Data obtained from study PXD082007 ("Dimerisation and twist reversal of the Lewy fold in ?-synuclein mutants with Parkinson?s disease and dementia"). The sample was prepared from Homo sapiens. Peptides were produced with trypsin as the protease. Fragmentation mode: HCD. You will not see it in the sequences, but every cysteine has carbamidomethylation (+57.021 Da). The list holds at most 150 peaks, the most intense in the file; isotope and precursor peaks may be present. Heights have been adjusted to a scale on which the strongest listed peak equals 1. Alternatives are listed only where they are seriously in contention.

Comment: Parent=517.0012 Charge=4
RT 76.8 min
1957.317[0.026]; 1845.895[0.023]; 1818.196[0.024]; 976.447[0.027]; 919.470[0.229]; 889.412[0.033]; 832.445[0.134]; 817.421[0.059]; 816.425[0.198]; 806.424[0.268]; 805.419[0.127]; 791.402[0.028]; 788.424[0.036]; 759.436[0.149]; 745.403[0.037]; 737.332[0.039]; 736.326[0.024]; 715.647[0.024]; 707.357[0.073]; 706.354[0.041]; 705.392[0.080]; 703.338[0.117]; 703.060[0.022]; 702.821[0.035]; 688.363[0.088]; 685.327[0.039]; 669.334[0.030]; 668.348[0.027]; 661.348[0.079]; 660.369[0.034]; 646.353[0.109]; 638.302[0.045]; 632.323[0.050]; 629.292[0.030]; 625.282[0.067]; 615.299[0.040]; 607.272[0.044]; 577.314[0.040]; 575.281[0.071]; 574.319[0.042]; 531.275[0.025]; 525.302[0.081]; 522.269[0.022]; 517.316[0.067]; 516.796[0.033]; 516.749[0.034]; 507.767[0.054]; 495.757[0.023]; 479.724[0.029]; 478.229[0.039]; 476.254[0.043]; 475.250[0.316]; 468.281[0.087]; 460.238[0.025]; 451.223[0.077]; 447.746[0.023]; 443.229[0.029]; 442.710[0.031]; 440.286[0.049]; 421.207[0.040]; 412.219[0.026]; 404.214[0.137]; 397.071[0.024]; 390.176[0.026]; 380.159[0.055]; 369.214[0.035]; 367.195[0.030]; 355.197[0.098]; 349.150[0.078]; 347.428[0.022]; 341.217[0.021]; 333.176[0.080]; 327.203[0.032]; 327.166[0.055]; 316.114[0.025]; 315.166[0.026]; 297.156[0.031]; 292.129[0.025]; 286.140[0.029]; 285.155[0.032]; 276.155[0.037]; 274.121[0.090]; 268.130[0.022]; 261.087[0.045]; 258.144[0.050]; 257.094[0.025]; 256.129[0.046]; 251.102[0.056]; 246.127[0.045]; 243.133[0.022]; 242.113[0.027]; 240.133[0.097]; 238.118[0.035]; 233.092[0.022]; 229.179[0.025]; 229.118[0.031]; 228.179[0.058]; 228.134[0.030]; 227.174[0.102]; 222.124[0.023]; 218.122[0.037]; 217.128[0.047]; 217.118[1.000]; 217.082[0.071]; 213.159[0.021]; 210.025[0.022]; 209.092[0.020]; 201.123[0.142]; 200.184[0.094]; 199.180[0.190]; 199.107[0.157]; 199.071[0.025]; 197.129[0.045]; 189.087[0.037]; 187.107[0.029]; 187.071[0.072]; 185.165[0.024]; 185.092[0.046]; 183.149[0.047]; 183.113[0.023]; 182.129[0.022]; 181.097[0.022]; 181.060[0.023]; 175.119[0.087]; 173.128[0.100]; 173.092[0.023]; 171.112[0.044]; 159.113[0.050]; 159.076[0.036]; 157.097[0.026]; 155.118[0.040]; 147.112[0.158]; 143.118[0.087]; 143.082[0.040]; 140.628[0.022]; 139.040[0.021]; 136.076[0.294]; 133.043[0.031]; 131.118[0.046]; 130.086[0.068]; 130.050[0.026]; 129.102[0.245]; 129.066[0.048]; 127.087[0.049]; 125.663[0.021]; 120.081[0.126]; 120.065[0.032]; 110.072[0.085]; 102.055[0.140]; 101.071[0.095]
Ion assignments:
mz,ion
147.11,y(1) +K
276.16,y(2) +E
333.18,y(3) +G
404.21,y(4) +A
475.25,y(5) +A
574.32,y(6) +V
661.35,y(7) +S
258.14,b(2) +EK
421.21,b(3) +Y
976.45,b(8)
638.30,b(11)^2 +IGE
702.82,b(12)^2 +E
129.10,y(1)-18
130.09,y(1)-17
315.17,y(3)-18
240.13,b(2)-18
479.72,b(8)-18^2
629.29,b(11)-18^2
737.33,b(13)-18^2
102.06,a(1)
316.11,GEE internal
669.33,PSHSFI internal
110.07,H immonium
120.08,F immonium
136.08,Y immonium
476.25,y(5) iso1
Best hit: EKYPSHSFIGEESVAAGEK
Estimated confidence: 0.99
Precursor mass error: -2.1 ppm; Backbone bonds with an ion: 11 of 18; From protein: Inositol monophosphatase 1 (IMPA1, P29218); Location: 60-78; Organism: Homo sapiens; Residues whose order the peaks leave open: E1-K2, P4-F8, I9-E11